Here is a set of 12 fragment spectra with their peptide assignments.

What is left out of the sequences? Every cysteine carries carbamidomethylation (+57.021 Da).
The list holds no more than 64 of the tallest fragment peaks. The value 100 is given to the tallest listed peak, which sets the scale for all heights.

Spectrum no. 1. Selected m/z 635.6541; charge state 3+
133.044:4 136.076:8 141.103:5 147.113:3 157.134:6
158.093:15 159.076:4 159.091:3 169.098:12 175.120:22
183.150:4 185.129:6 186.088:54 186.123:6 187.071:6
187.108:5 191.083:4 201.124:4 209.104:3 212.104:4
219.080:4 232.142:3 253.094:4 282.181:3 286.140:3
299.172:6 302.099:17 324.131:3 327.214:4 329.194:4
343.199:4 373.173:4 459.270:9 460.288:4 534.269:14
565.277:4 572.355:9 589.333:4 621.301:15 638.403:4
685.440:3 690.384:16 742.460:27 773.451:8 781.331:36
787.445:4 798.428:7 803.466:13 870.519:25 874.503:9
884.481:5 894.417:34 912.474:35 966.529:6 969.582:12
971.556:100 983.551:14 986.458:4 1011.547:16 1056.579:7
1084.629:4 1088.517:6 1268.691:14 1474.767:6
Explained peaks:
y(1)	175.12
y(4)	534.27
y(5)	621.30
y(6)	781.33
y(7)	894.42
b(3)	327.21
b(6)	638.40
b(7)	798.43
b(8)	912.47
b(9)	1011.55
y(1)-NH3	158.09
a(8)	884.48
a(9)	983.55
C(cam) immonium	133.04
Top candidate: IGRPITCNVLCSPFDR
P(correct): 0.99
Modified residues: only the fixed ones
Formula: C81H133N25O24S2
Monoisotopic mass: 1903.9397 Da
Error: +0.4 ppm
Share of listed intensity explained: 32%
Bonds covered: 9 of 15

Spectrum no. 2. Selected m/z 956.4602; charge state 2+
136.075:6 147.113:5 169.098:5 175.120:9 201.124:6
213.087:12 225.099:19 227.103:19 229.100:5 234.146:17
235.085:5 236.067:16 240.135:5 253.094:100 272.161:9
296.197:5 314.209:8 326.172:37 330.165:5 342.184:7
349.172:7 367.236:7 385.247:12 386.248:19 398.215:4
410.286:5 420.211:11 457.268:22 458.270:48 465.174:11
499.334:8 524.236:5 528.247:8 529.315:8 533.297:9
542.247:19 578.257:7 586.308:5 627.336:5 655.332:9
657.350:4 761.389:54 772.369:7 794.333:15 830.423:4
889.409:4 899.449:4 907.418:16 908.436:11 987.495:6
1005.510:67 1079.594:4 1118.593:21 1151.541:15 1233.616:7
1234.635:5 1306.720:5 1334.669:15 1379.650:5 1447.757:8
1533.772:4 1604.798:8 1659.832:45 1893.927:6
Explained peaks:
y(1)	147.11
y(2)	234.15
y(3)	349.17
y(4)	420.21
y(5)	533.30
y(7)	761.39
y(9)	1005.51
y(10)	1118.59
y(11)	1233.62
y(12)	1334.67
y(13)	1447.76
y(15)	1659.83
y(15)++	830.42
b(2)	253.09
b(4)	465.17
b(5)	578.26
b(7)	794.33
b(8)	907.42
b(10)	1151.54
y(9)-H2O	987.50
b(2)-H2O	235.09
b(8)-H2O	889.41
a(2)	225.10
internal-PD	213.09
internal-PM	229.10
internal-PDL	326.17
internal-DLT	330.17
internal-PFP	342.18
internal-PMLAD	528.25
internal-PDLTD	542.25
internal-PFPML	586.31
internal-PDLTDL	655.33
Top candidate: DHPDLTDLPFPMLADSK
P(correct): 0.99
Modified residues: none
Formula: C85H130N20O28S
Monoisotopic mass: 1910.9084 Da
Error: -1.3 ppm
Share of listed intensity explained: 66%
Bonds covered: 12 of 16

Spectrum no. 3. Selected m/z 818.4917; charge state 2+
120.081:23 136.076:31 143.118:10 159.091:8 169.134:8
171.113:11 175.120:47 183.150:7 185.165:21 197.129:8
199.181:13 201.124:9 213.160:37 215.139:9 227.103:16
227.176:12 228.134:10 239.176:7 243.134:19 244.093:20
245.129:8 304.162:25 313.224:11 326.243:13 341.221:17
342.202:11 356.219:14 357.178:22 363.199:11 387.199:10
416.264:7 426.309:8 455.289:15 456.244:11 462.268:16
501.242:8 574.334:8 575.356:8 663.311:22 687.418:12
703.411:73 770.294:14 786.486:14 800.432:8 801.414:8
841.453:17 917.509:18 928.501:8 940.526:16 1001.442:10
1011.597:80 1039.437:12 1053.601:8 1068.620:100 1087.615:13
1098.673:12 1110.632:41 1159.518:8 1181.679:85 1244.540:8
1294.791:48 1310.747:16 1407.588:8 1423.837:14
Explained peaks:
y(1)	175.12
y(4)	416.26
y(6)	574.33
y(7)	687.42
y(8)	786.49
y(11)	1011.60
y(12)	1068.62
y(14)	1310.75
y(15)	1423.84
b(2)	213.16
b(3)	326.24
b(4)	455.29
y(15)-H2O++	703.41
a(2)	185.17
internal-LG-CO	143.12
internal-LG	171.11
internal-LL-CO	199.18
internal-LS	201.12
internal-LE-CO	215.14
internal-LL	227.18
internal-GAV	228.13
internal-LE	243.13
internal-GAVL	341.22
internal-LLE	356.22
Top candidate: VLLELGPGAVLSALAGR
P(correct): 0.99
Modified residues: none
Formula: C74H130N20O21
Monoisotopic mass: 1634.9719 Da
Error: -1.9 ppm
Share of listed intensity explained: 47%
Bonds covered: 10 of 16

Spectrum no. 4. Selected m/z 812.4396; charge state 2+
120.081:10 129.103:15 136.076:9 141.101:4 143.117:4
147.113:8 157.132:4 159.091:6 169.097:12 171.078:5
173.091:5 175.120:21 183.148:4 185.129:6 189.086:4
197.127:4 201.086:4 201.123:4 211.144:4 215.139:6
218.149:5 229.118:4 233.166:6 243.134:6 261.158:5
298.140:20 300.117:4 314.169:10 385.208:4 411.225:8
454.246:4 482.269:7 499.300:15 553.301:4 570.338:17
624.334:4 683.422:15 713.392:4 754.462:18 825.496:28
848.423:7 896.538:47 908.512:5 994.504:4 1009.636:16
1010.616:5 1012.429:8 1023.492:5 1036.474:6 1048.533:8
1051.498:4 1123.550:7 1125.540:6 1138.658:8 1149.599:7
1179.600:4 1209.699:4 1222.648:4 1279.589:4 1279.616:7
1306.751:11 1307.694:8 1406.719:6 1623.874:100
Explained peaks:
y(1)	175.12
y(5)	499.30
y(6)	570.34
y(7)	683.42
y(8)	754.46
y(9)	825.50
y(10)	896.54
y(12)	1138.66
y(13)	1209.70
y(14)	1306.75
b(2)	189.09
y(5)-NH3	482.27
b(2)-H2O	171.08
b(3)-H2O	300.12
prec	1623.87
internal-EPA	298.14
internal-AEIA	385.21
internal-PAEI	411.23
internal-PAEIAA	553.30
Top candidate: TSEPAEIAAALAPAGVR
P(correct): 0.99
Modified residues: none
Formula: C70H118N20O24
Monoisotopic mass: 1622.8628 Da
Error: +1.1 ppm
Share of listed intensity explained: 55%
Bonds covered: 11 of 16

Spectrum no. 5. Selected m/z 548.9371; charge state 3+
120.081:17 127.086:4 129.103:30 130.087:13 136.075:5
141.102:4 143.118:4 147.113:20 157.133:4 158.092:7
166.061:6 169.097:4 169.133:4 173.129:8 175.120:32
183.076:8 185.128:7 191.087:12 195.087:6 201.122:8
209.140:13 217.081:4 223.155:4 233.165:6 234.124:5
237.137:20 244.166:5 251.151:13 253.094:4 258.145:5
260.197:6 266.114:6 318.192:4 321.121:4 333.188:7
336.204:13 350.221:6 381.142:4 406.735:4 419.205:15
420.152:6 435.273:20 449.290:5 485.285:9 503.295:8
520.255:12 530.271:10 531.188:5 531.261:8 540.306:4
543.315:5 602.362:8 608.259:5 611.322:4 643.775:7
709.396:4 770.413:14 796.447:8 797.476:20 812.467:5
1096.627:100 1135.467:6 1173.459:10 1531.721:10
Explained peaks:
y(1)	147.11
y(2)	260.20
y(13)	1531.72
b(2)	251.15
b(10)++	608.26
b(11)++	643.78
y(1)-H2O	129.10
y(1)-NH3	130.09
a(2)	223.16
Y immonium	136.08
Top candidate: LHNDGRDDYEAVIK
P(correct): 0.90
Modified residues: none
Formula: C70H109N21O25
Monoisotopic mass: 1643.7903 Da
Error: -0.5 ppm
Share of listed intensity explained: 18%
Bonds covered: 6 of 13

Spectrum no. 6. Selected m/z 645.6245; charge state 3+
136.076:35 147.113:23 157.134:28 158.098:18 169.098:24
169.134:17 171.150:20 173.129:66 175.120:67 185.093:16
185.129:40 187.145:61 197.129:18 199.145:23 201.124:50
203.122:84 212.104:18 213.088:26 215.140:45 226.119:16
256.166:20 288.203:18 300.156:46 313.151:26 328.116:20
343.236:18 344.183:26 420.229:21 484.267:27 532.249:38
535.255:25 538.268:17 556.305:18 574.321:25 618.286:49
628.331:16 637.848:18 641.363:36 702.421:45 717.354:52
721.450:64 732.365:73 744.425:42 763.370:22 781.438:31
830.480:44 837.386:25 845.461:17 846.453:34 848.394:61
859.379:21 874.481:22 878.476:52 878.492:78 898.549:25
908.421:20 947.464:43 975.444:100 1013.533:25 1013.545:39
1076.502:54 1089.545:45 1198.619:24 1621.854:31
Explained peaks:
y(1)	147.11
y(4)	420.23
y(5)	535.26
y(7)	763.37
y(9)	975.44
y(10)	1076.50
b(7)	859.38
a(2)	203.12
Y immonium	136.08
Top candidate: MVQEHYATPDDIDAAMK
P(correct): 0.90
Modified residues: none
Formula: C82H127N21O29S2
Monoisotopic mass: 1933.8550 Da
Error: -1.7 ppm
Share of listed intensity explained: 17%
Bonds covered: 6 of 16

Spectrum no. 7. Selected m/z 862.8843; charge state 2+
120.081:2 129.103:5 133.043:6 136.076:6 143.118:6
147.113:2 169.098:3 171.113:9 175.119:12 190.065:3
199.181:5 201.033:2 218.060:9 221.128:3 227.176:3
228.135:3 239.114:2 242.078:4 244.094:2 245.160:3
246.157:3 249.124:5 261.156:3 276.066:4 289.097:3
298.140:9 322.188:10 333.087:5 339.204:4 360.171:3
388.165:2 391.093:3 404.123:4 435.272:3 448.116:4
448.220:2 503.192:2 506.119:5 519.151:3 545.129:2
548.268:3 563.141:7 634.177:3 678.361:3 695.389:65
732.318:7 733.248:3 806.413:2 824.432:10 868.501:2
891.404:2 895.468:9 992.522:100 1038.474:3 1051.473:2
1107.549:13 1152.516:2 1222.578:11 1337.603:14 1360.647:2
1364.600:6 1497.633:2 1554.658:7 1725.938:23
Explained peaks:
y(1)	175.12
y(2)	322.19
y(3)	435.27
y(5)	695.39
y(6)	824.43
y(7)	895.47
y(8)	992.52
y(9)	1107.55
y(10)	1222.58
y(11)	1337.60
y(12)	1497.63
y(13)	1554.66
b(2)	171.11
b(3)	228.14
b(4)	388.17
b(5)	503.19
b(7)	733.25
y(5)-NH3	678.36
a(2)	143.12
a(4)	360.17
internal-PA	169.10
internal-GC-CO	190.07
internal-GC	218.06
internal-CD	276.07
internal-AGC	289.10
internal-PAE	298.14
internal-GCD	333.09
internal-CDD	391.09
internal-AGCD	404.12
internal-GCDD	448.12
internal-CDDD	506.12
F immonium	120.08
C(cam) immonium	133.04
Y immonium	136.08
Top candidate: VAGCDDDPAEPYIFR
P(correct): 0.99
Modified residues: only the fixed ones
Formula: C75H109N19O26S
Monoisotopic mass: 1723.7512 Da
Error: +1.7 ppm
Share of listed intensity explained: 75%
Bonds covered: 12 of 14

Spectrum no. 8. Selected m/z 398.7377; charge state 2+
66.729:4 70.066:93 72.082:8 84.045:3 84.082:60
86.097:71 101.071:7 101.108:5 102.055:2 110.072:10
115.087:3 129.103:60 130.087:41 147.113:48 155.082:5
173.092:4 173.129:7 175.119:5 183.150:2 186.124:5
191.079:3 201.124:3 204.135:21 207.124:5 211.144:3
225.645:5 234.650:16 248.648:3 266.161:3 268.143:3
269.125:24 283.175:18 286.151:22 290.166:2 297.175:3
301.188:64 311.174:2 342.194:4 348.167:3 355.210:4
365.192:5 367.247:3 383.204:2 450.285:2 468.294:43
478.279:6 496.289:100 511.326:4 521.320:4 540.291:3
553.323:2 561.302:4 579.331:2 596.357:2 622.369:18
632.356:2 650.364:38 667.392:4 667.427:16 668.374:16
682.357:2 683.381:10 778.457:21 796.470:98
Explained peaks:
y(1)	147.11
y(2)	204.14
y(3)	301.19
y(5)	511.33
y(6)	667.43
b(2)	286.15
b(3)	383.20
b(4)	496.29
b(4)++	248.65
b(5)++	297.18
b(6)	650.36
y(1)-H2O	129.10
y(1)-NH3	130.09
y(2)-H2O	186.12
y(3)-H2O	283.18
b(2)-H2O	268.14
b(2)-NH3	269.13
b(3)-H2O	365.19
b(4)-H2O	478.28
b(6)-H2O	632.36
a(1)	102.06
a(3)	355.21
a(4)	468.29
a(6)	622.37
prec	796.47
internal-PG	155.08
internal-PL-CO	183.15
internal-PL	211.14
internal-RPL	367.25
P immonium	70.07
E-H2O immonium	84.05
K-NH3 immonium	84.08
L/I immonium	86.10
K immonium	101.11
Top candidate: ERPLPGK
P(correct): 0.99
Modified residues: none
Formula: C35H61N11O10
Monoisotopic mass: 795.4603 Da
Error: +0.7 ppm
Share of listed intensity explained: 84%
Bonds covered: 6 of 6

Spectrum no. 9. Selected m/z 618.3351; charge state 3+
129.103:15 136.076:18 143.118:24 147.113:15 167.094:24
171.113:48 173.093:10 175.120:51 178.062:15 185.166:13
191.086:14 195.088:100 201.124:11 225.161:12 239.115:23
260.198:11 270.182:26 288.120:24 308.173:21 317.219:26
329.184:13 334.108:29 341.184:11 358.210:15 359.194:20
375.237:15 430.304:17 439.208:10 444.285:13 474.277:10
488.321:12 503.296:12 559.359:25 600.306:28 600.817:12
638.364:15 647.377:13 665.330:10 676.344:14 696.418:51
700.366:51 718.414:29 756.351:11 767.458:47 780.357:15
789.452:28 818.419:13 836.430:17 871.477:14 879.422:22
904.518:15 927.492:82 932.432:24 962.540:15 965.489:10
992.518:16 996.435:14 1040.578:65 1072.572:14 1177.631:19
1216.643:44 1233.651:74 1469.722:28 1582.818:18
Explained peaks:
y(1)	175.12
y(3)	375.24
y(12)++	665.33
b(8)	767.46
b(9)	904.52
b(11)	1177.63
y(3)-NH3	358.21
y(8)-NH3	932.43
Top candidate: LPTLVGVSHWSTAETVR
P(correct): 0.90
Modified residues: none
Formula: C83H133N23O25
Monoisotopic mass: 1851.9843 Da
Error: -0.4 ppm
Share of listed intensity explained: 13%
Bonds covered: 6 of 16

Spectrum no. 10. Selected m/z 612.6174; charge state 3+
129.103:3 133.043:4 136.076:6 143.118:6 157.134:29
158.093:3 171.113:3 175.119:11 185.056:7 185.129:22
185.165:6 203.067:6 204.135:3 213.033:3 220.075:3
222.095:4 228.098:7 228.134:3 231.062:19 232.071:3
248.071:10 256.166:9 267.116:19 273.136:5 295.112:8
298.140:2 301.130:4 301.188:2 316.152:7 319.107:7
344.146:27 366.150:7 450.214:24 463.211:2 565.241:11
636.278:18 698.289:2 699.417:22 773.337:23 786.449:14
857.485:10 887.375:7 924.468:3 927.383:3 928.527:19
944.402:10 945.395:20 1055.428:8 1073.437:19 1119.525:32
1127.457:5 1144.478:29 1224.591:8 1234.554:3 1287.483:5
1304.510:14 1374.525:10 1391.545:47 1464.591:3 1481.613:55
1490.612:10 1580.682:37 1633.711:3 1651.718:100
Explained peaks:
y(1)	175.12
y(3)	463.21
y(8)	1119.53
y(9)	1234.55
y(11)	1481.61
y(12)	1580.68
y(13)	1651.72
b(2)	185.13
b(3)	256.17
y(1)-NH3	158.09
y(11)-NH3	1464.59
y(13)-H2O	1633.71
a(2)	157.13
C(cam) immonium	133.04
Top candidate: ALAVSCDIREEEQCR
P(correct): 0.99
Modified residues: only the fixed ones
Formula: C72H122N24O28S2
Monoisotopic mass: 1834.8302 Da
Error: +0.1 ppm
Share of listed intensity explained: 38%
Bonds covered: 7 of 14

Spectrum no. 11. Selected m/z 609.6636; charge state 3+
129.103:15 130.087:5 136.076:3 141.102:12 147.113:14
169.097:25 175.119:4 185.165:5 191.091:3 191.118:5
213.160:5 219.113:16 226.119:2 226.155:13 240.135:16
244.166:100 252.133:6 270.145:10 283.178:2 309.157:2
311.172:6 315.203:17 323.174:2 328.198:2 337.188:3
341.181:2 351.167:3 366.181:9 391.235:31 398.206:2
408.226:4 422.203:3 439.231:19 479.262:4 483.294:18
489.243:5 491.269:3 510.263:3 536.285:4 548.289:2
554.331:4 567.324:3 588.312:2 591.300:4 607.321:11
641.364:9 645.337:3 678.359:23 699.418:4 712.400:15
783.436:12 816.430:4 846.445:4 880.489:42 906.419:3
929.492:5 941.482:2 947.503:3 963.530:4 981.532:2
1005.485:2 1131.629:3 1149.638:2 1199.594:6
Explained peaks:
y(1)	147.11
y(3)	315.20
y(5)	483.29
y(6)	554.33
y(7)	641.36
y(8)	712.40
y(9)	783.44
y(10)	880.49
y(11)	981.53
y(11)++	491.27
y(13)	1149.64
b(2)	169.10
b(3)	240.14
b(4)	311.17
b(5)	439.23
b(6)	536.29
b(7)	607.32
b(8)	678.36
b(10)	846.45
b(11)	947.50
y(1)-H2O	129.10
y(1)-NH3	130.09
y(11)-H2O	963.53
b(5)-NH3	422.20
b(11)-H2O	929.49
a(2)	141.10
a(4)	283.18
internal-QP	226.12
internal-PAT-H2O	252.13
internal-PAT	270.15
internal-PAAP	337.19
internal-APAT	341.18
internal-PAASA	398.21
internal-PAAPA	408.23
Top candidate: PAAAQPAAPATPAASAPAPAK
P(correct): 0.90
Modified residues: none
Formula: C81H131N23O25
Monoisotopic mass: 1825.9686 Da
Error: +0.2 ppm
Share of listed intensity explained: 56%
Bonds covered: 16 of 20

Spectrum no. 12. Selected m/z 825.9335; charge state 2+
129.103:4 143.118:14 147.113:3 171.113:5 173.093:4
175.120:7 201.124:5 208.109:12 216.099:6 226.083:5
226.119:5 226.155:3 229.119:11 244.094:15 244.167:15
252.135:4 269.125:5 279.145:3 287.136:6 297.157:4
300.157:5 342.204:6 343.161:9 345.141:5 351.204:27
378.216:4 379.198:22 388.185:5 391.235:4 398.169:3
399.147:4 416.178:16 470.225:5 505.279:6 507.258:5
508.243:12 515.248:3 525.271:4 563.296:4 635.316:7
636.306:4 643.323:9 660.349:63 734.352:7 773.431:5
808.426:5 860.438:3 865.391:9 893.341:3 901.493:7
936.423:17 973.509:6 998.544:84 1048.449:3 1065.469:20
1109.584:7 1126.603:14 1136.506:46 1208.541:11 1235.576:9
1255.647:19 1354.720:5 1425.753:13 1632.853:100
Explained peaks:
y(1)	175.12
y(5)	563.30
y(6)	660.35
y(7)	773.43
y(9)	901.49
y(10)	998.54
y(11)	1126.60
y(12)	1255.65
y(13)	1354.72
y(14)	1425.75
b(2)	226.12
b(3)	297.16
b(5)	525.27
y(6)-NH3	643.32
y(11)-NH3	1109.58
b(2)-H2O	208.11
b(3)-H2O	279.15
b(4)-H2O	378.22
b(4)-NH3	379.20
b(5)-H2O	507.26
b(5)-NH3	508.24
b(6)-H2O	635.32
b(6)-NH3	636.31
b(10)-H2O	973.51
internal-AV-CO	143.12
internal-AV	171.11
internal-VE-CO	201.12
internal-VE	229.12
internal-AVE	300.16
Top candidate: QPAVEQPGAIPPFSGR
P(correct): 0.99
Modified residues: none
Formula: C74H115N21O22
Monoisotopic mass: 1649.8526 Da
Error: -0.1 ppm
Share of listed intensity explained: 48%
Bonds covered: 10 of 15

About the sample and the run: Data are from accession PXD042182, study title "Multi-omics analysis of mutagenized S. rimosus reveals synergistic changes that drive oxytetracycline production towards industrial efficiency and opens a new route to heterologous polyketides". Sample from Streptomyces rimosus subsp. rimosus. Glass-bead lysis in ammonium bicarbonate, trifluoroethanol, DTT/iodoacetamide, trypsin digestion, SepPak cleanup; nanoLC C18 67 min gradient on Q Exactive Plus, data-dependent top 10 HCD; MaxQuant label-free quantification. Digestion was done with trypsin. Fragment m/z values are singly charged equivalents where a charge could be assigned, and as recorded otherwise.